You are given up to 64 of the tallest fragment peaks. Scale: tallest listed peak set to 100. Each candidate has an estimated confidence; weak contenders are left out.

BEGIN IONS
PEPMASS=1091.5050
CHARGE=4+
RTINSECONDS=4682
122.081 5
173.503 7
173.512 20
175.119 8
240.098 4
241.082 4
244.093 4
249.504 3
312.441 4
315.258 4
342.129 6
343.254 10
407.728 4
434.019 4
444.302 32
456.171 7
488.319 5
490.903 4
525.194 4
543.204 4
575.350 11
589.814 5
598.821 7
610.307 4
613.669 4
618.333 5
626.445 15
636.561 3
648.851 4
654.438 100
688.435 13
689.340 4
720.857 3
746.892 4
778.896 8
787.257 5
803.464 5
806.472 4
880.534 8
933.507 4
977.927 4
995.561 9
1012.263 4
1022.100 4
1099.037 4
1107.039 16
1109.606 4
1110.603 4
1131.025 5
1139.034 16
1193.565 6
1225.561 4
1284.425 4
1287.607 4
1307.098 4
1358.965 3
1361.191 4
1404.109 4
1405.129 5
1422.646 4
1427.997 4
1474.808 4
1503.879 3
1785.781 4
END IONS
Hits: {"[+229.1629]-LTPLPEDNSM[+15.9949]NVDQDGDPSDRM[+15.9949]EVQEQEEDISSLIR": "probable"}
PTMs: a TMT 6/10/11-plex tag on the N-terminus, oxidation on M10 and oxidation on M22; Theoretical neutral mass: 4361.9954 Da; Explained intensity: 59%; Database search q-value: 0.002; Source protein: DNA-dependent protein kinase catalytic subunit (PRKDC, P78527); Location: 3197-3232; Organism: Homo sapiens
Peak labels: y1 (175.119) | int DQ (244.093) | a1 (315.258) | int PED (342.129) | b1 (343.254) | b2 (444.302) | int PEDN (456.171) | y4 (488.319) | int PEDNS (543.204) | y5 (575.350) | a4 (626.445) | b4 (654.438) | y6 (688.435) | y7 (803.464) | b6 (880.534) | b7 (995.561) | y19-CH4SO^2 (1107.039) | b8 (1109.606) | b8 isotope (1110.603) | y19^2 (1139.034) | y24^2 (1404.109)

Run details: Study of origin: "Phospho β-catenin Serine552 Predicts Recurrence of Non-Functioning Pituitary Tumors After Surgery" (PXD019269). Source organism: Homo sapiens. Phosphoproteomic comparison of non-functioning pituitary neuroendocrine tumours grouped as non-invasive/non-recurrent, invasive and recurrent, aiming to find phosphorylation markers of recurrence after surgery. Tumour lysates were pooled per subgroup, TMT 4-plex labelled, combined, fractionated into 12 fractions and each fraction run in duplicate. Sample conditions: material: pituitary tumour tissue; clinical group: non-functioning pituitary tumour; extract: TiO2 phosphopeptide enrichment; tmt channels: non-invasive/non-recurrent (126), invasive (127, 129), recurrent (130); fraction: bRPLC fraction 12. Digestion: trypsin. Instrument: LTQ Orbitrap; fragmentation: HCD.